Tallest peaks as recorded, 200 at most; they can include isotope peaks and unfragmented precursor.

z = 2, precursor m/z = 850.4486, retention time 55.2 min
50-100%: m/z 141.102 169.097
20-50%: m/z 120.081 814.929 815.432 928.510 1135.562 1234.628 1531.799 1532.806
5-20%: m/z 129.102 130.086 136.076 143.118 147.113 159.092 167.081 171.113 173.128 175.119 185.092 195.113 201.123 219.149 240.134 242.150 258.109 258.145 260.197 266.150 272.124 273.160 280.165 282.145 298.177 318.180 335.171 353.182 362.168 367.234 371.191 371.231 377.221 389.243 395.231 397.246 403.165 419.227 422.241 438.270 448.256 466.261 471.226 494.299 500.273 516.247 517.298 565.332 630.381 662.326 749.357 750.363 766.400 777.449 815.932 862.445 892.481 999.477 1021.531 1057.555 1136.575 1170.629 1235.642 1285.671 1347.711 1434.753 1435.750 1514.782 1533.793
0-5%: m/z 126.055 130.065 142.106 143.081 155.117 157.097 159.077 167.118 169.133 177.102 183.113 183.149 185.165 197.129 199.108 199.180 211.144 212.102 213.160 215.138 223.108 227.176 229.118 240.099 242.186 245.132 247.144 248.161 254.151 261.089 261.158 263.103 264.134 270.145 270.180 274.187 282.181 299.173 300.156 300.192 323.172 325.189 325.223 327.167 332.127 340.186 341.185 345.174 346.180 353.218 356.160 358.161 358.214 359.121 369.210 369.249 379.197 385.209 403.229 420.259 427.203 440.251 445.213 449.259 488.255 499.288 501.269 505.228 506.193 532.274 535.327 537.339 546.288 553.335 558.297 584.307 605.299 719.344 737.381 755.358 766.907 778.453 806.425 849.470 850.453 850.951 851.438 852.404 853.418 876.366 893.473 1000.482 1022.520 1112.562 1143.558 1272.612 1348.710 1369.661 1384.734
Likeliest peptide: APPSIVNEDFLQELK (firm)
PTMs: none; Formula: C77H122N18O25; Calculated mass: 1698.8829 Da; Precursor error: -0.1 ppm; Bond coverage: 13 of 14; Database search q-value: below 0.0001; Cleavage: one end was not made by the enzyme; Residues the ladder does not order: N7-E8
What each peak is:
m/z 147.113: y1
m/z 260.197: y2
m/z 389.243: y3
m/z 517.298: y4
m/z 630.381: y5
m/z 777.449: y6
m/z 892.481: y7
m/z 1135.562: y9
m/z 1234.628: y10
m/z 1347.711: y11
m/z 1434.753: y12
m/z 1531.799: y13
m/z 766.400: y13²⁺
m/z 814.929: y14²⁺
m/z 169.097: b2
m/z 266.150: b3
m/z 353.182: b4
m/z 466.261: b5
m/z 565.332: b6
m/z 129.102: y1-H2O
m/z 130.086: y1-NH3
m/z 242.186: y2-H2O
m/z 371.231: y3-H2O
m/z 499.288: y4-H2O
m/z 500.273: y4-NH3
m/z 1514.782: y13-NH3
m/z 806.425: y14-NH3²⁺
m/z 335.171: b4-H2O
m/z 448.256: b5-H2O
m/z 141.102: a2
m/z 325.189: a4
m/z 438.270: a5
m/z 537.339: a6
m/z 850.453: precursor²⁺
m/z 157.097: internal-PS-CO
m/z 167.081: internal-PS-H2O
m/z 167.118: internal-PP-CO
m/z 173.128: internal-SI-CO
m/z 183.113: internal-SI-H2O
m/z 185.092: internal-PS
m/z 185.165: internal-IV-CO
m/z 195.113: internal-PP
m/z 201.123: internal-SI
m/z 213.160: internal-IV
m/z 240.099: internal-QE-H2O
m/z 242.150: internal-LQ
m/z 258.109: internal-QE
m/z 261.158: internal-FL
m/z 263.103: internal-DF
m/z 264.134: internal-PPS-H2O
m/z 280.165: internal-PSI-H2O
m/z 282.145: internal-PPS
m/z 282.181: internal-SIV-H2O
m/z 298.177: internal-PSI
m/z 300.192: internal-SIV
m/z 359.121: internal-NED
m/z 371.191: internal-LQE
m/z 395.231: internal-PPSI
m/z 397.246: internal-PSIV
m/z 494.299: internal-PPSIV
m/z 505.228: internal-EDFL
m/z 120.081: F immonium
m/z 142.106: a2+i
m/z 449.259: b5-H2O+i
m/z 766.907: y13²⁺+i
m/z 778.453: y6+i
m/z 815.432: y14²⁺+i
m/z 815.932: y14²⁺+2i
m/z 850.951: precursor²⁺+i
m/z 1136.575: y9+i
m/z 1235.642: y10+i
m/z 1348.710: y11+i
m/z 1435.750: y12+i
m/z 1532.806: y13+i

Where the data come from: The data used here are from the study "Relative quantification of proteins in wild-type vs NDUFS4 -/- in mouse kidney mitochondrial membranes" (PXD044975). Source organism: Mus musculus. The peptides come from proteins digested with trypsin. MS instrument: Q Exactive HF | fragmentation: HCD.